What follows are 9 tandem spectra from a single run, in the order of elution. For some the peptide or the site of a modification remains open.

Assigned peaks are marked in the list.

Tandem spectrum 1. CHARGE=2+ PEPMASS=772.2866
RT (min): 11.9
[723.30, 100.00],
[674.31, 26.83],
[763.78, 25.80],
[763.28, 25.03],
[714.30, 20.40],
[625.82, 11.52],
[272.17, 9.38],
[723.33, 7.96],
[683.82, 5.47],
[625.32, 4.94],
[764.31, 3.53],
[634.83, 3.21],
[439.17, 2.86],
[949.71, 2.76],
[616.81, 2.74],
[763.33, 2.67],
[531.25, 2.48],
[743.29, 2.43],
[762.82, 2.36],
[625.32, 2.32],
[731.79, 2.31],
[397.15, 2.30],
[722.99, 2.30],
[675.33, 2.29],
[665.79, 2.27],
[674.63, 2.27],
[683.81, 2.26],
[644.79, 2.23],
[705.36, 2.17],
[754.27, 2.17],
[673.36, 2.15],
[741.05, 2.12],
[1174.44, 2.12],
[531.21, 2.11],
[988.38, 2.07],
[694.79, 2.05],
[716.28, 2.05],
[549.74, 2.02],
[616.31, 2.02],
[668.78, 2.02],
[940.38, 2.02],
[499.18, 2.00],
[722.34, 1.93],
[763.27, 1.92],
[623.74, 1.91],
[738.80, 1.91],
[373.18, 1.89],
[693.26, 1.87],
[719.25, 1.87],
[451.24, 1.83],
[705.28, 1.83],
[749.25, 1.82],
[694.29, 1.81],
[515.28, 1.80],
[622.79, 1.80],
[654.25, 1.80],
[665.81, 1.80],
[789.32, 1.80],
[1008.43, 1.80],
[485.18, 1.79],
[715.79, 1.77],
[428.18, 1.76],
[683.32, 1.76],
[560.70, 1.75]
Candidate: unidentified

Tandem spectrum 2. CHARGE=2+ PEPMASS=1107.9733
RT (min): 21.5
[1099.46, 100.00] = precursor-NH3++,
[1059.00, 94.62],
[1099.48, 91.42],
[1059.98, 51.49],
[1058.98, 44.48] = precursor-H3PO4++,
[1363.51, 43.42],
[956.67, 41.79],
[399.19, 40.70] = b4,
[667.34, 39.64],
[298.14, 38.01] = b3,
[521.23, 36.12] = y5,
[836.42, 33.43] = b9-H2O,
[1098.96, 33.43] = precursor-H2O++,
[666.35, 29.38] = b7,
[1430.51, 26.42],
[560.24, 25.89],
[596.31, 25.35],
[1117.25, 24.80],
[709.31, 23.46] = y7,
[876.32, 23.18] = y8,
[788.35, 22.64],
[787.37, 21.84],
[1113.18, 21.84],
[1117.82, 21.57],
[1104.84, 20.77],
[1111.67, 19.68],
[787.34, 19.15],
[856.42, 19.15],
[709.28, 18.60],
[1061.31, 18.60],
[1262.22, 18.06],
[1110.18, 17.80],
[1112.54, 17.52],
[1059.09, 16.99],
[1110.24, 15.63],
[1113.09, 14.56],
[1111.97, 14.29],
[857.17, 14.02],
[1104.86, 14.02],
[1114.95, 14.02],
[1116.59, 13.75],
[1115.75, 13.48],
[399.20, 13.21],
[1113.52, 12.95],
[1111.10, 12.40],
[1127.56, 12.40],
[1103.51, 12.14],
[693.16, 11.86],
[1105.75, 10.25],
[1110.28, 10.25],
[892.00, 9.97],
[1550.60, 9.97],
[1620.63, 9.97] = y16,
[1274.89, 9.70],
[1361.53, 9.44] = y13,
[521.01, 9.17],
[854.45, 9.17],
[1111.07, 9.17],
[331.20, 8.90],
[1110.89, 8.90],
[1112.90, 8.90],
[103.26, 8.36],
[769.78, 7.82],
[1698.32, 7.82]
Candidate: PAETPVATSPTATDS[+79.9663]TSGDSSR
Certainty: favoured, 70%
Next best: PAETPVATSPTAT[+79.9663]DSTSGDSSR (outside chance, 5%); anything else (outside chance, 25%)
Positional isomers that this scan does not fully resolve.

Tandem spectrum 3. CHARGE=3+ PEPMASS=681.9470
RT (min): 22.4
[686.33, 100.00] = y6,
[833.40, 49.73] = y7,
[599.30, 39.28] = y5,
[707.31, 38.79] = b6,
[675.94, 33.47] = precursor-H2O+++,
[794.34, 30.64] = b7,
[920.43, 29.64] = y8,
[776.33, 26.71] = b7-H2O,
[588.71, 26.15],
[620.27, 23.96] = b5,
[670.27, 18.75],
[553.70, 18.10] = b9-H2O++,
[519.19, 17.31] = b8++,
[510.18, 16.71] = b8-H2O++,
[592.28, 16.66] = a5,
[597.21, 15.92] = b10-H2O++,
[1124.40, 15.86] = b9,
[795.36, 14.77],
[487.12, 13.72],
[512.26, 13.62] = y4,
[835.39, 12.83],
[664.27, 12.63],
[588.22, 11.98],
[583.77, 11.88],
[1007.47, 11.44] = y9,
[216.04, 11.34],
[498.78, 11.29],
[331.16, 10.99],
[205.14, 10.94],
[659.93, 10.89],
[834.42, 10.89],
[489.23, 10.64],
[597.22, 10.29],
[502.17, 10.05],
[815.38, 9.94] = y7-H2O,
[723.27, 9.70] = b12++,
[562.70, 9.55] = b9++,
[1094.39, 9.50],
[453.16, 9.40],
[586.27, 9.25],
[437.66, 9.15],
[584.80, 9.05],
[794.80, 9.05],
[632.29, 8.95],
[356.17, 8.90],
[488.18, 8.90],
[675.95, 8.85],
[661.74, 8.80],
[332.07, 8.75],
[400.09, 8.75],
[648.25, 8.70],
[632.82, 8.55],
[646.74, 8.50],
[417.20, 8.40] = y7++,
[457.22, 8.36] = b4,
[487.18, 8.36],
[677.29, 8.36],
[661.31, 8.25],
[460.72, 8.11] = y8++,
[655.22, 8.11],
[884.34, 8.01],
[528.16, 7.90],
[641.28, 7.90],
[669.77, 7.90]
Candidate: GRENYSSY[+79.9663]SSFSSPHMK
Certainty: favoured, 65%
Next best: GRENYSS[+79.9663]YSSFSSPHMK (outside chance, 20%); GRENYSSYS[+79.9663]SFSSPHMK (outside chance, 10%)
Positional isomers that this scan does not fully resolve.
Species: Homo sapiens

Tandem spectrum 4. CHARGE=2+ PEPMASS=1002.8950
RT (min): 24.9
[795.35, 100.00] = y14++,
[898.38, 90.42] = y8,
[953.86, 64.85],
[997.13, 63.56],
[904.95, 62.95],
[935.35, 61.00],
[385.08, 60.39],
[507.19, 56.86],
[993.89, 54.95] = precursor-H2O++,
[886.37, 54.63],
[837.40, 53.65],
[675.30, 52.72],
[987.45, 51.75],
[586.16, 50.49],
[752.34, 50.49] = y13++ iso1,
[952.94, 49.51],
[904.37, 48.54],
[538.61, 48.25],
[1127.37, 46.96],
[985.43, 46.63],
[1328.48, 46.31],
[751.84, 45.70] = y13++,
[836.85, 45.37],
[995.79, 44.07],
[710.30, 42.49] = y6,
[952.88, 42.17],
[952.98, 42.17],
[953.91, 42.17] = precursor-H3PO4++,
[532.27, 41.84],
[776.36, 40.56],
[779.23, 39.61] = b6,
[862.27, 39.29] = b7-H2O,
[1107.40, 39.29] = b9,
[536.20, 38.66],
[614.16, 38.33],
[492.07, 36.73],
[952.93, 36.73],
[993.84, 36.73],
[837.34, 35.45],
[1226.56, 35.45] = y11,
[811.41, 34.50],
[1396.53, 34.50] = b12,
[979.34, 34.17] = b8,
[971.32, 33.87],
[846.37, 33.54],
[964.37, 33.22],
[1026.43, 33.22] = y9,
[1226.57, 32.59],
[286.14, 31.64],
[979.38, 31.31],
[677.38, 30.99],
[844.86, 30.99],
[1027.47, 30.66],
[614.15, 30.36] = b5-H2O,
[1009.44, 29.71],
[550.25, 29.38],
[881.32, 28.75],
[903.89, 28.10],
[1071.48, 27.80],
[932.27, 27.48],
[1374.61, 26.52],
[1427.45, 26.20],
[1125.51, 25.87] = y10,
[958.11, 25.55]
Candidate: Y[+79.9663]GDSEFTVQSTTGHC[+57.0215]VH
Certainty: probable, 90%
Next best: YGDS[+79.9663]EFTVQSTTGHC[+57.0215]VH (outside chance, 5%)
Positional isomers that this scan does not fully resolve.
Modified residues: phosphorylation on Y1 and carbamidomethylation on C15
Species: Homo sapiens

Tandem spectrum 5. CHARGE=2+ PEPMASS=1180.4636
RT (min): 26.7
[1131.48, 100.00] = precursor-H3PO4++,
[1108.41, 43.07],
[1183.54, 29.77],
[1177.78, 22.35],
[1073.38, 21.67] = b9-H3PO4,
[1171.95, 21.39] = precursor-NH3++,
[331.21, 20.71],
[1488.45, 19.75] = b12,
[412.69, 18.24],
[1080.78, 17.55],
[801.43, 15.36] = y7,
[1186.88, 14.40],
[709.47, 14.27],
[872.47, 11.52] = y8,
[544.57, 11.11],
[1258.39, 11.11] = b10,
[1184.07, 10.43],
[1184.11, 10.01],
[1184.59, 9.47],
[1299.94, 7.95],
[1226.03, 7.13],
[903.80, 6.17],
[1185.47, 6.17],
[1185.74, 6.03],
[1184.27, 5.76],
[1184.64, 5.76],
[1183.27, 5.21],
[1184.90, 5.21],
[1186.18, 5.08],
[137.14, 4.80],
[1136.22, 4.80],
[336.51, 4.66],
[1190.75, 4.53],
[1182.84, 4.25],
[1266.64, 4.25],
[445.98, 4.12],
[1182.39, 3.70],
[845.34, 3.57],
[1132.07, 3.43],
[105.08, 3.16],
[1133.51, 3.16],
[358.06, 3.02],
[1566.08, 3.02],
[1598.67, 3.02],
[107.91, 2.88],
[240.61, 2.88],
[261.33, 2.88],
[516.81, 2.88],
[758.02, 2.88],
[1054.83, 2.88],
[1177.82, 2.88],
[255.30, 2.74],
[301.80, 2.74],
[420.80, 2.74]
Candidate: S[+79.9663]KDEEEDEESDDADDTPILK
Certainty: uncertain, 40%
Next best: SKDEEEDEES[+79.9663]DDADDTPILK (outside chance, 10%); anything else (uncertain, 50%)
Positional isomers that this scan does not fully resolve.

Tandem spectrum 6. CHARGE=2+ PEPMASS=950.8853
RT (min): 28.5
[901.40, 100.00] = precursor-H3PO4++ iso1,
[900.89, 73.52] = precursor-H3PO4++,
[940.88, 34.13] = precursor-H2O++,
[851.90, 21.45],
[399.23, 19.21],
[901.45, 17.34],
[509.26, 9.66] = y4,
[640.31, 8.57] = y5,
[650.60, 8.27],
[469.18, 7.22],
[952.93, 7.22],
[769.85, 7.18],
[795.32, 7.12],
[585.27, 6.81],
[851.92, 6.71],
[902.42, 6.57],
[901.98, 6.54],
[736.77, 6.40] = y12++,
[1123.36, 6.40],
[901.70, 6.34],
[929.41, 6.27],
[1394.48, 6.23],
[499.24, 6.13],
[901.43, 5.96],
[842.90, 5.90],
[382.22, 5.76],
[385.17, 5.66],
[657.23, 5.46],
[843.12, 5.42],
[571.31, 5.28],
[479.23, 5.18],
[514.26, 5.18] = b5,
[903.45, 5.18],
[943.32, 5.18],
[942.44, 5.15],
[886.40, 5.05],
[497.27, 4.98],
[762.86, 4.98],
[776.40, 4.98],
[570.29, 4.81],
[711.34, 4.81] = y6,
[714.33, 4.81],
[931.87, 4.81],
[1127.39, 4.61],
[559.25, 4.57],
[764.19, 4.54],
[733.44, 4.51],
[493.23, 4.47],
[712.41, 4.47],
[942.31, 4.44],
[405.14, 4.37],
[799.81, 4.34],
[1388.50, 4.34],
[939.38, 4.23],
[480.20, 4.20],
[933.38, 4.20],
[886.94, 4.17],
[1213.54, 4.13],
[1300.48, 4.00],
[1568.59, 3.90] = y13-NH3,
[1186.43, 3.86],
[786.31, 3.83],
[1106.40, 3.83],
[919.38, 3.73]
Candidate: QGQISS[+79.9663]NYDDAMQFSK as its M+2 isotope
Certainty: uncertain, 45%
Next best: QGQISSNY[+79.9663]DDAMQFSK as its M+2 isotope (outside chance, 10%); QGQIS[+79.9663]SNYDDAMQFSK as its M+2 isotope (outside chance, 10%); anything else (outside chance, 35%)
Positional isomers that this scan does not fully resolve.

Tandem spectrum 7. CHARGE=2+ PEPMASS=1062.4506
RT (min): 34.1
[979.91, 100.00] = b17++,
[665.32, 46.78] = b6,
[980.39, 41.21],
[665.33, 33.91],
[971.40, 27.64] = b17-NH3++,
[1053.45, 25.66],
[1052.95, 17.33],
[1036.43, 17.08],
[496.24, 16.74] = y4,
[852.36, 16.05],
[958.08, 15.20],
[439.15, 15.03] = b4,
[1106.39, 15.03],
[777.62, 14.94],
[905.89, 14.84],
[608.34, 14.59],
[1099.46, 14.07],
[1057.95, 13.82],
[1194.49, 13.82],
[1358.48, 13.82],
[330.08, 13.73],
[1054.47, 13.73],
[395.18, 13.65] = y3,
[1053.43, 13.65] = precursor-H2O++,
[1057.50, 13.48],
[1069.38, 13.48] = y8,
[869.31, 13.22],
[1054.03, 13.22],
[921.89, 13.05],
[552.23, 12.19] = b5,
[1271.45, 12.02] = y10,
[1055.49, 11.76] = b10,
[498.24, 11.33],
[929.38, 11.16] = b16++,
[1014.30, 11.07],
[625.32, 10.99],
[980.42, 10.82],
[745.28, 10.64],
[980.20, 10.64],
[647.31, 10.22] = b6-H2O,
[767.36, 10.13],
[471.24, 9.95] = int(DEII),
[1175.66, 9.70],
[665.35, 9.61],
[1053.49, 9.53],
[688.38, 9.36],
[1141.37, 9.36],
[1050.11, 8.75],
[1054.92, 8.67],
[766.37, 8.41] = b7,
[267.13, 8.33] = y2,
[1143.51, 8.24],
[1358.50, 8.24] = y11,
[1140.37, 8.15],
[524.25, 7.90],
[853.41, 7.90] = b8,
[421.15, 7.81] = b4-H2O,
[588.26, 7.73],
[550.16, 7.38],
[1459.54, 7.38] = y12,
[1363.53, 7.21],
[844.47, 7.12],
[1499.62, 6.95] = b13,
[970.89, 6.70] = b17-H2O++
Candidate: HGDEIITSTTSNY[+79.9663]ETQTF
Certainty: favoured, 80%
Next best: HGDEIITSTTS[+79.9663]NYETQTF (outside chance, 15%)
Positional isomers that this scan does not fully resolve.
Species: Homo sapiens

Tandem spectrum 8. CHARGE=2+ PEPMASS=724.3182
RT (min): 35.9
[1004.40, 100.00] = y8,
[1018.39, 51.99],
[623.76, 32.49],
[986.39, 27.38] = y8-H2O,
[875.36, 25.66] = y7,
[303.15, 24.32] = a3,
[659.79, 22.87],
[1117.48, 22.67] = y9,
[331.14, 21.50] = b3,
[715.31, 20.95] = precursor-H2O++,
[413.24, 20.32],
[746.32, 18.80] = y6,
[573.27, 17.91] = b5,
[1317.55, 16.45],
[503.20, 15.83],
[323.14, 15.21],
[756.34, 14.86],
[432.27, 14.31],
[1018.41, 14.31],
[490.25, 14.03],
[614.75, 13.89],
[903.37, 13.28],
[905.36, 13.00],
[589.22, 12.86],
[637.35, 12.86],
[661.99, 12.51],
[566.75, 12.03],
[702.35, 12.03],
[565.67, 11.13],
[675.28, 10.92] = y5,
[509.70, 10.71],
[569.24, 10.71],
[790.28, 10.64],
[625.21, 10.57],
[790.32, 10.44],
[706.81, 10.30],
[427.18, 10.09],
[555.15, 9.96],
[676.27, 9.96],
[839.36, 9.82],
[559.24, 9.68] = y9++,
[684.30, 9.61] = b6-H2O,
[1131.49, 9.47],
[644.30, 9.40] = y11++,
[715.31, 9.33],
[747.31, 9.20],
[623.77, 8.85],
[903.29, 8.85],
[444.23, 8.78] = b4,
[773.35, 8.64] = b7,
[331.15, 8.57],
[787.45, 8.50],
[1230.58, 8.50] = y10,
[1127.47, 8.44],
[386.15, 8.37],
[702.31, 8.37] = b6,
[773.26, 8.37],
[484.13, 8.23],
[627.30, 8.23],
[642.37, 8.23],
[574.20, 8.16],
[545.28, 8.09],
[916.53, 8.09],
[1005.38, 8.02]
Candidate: C[+57.0215]GLIEEAY[+79.9663]GLDK
Certainty: secure, 99%
Modified residues: carbamidomethylation on C1 and phosphorylation on Y8
Species: Homo sapiens

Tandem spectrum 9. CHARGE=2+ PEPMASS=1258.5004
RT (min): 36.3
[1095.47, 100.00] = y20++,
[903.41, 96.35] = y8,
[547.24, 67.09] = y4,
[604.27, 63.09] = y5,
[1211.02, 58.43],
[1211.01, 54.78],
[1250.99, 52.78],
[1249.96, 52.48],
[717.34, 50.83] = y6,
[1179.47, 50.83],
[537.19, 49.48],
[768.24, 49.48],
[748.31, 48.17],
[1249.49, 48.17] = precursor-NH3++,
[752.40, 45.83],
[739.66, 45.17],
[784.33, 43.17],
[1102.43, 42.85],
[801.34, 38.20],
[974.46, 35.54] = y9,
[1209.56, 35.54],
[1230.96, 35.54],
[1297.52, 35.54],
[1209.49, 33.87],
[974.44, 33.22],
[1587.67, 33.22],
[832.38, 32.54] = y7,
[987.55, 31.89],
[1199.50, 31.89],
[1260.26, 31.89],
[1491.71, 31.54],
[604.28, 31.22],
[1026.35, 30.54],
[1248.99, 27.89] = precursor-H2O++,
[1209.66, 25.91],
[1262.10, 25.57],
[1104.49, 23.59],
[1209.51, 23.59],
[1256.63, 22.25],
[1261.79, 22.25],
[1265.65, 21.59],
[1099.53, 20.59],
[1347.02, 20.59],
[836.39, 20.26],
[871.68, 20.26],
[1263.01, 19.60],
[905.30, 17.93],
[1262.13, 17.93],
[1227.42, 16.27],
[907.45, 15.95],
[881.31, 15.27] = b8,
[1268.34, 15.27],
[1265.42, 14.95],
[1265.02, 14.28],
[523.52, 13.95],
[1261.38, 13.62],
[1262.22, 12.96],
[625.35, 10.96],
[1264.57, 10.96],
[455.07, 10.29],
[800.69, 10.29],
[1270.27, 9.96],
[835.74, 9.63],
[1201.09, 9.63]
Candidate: S[+79.9663]ASPDDDLGSSNWEAADLGNEER as its M+1 isotope
Certainty: outside chance, 35%
Next best: SAS[+79.9663]PDDDLGSSNWEAADLGNEER as its M+1 isotope (outside chance, 35%); SASPDDDLGSS[+79.9663]NWEAADLGNEER as its M+1 isotope (outside chance, 10%); SASPDDDLGS[+79.9663]SNWEAADLGNEER as its M+1 isotope (outside chance, 5%)
Positional isomers that this scan does not fully resolve.
Species: Homo sapiens

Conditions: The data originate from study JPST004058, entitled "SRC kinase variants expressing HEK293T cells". The sample derives from Homo sapiens. Sample details: strain: HEK293T; material: cell lysate; extract: TiO2 phosphopeptide enrichment. Proteolysis: trypsin.